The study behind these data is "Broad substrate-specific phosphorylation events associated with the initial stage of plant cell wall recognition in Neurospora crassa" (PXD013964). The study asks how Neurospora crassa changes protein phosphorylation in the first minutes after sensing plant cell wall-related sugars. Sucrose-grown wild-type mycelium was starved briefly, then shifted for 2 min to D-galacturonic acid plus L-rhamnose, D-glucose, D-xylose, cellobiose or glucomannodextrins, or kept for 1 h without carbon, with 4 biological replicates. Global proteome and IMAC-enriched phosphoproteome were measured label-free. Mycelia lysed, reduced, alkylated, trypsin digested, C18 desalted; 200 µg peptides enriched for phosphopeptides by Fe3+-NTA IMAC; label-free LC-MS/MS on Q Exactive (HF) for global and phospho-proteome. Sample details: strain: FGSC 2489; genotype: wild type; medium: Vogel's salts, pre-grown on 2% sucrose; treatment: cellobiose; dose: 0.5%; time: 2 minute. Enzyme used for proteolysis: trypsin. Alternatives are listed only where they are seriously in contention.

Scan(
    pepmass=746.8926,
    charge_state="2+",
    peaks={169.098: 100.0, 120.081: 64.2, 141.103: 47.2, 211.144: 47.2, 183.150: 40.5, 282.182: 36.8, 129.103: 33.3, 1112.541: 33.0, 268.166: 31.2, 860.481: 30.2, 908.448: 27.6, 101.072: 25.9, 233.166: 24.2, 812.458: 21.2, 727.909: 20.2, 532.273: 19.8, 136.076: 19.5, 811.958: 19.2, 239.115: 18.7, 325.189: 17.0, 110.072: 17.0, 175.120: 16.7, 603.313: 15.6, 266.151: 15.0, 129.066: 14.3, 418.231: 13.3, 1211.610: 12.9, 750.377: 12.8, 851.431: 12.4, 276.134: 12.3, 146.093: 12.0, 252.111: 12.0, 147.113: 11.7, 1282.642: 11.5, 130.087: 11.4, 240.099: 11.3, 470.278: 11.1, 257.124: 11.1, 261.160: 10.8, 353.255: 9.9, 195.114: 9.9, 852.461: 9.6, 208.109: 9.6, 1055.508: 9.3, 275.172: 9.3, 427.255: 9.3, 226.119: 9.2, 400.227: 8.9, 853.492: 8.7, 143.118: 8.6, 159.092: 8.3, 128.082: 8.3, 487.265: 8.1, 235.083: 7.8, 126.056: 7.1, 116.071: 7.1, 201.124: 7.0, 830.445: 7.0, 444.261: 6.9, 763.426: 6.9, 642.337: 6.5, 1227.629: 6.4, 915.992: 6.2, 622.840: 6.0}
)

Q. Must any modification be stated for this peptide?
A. Yes. Modification entry: methylation on E12.

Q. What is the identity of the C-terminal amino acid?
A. It is lysine (K).

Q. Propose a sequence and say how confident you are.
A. IPAVGFGTFANE[Methyl]GAK
Est. probability: 90%

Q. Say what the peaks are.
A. 120.081 = imm(F); 129.103 = y1-H2O; 130.087 = y1-NH3; 147.113 = y1; 183.150 = a2; 201.124 = y2-NH3; 211.144 = b2; 268.166 = PAV internal; 275.172 = y3; 282.182 = b3; 325.189 = PAVG internal; 418.231 = y4; 532.273 = y5; 603.313 = y6; 750.377 = y7; 851.431 = y8; 908.448 = y9; 1055.508 = y10; 1112.541 = y11; 1211.610 = y12; 1282.642 = y13

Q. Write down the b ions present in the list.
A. b2 and b3.

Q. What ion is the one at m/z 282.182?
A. That peak, m/z 282.182, is b3: the first 3 residues (IPA), charge 1+.

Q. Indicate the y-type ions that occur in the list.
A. y1, y3, y4, y5, y6, y7, y8, y9, y10, y11, y12 and y13.

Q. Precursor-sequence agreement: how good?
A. By calculation the m/z is 746.8934, which means an error of -1.0 ppm.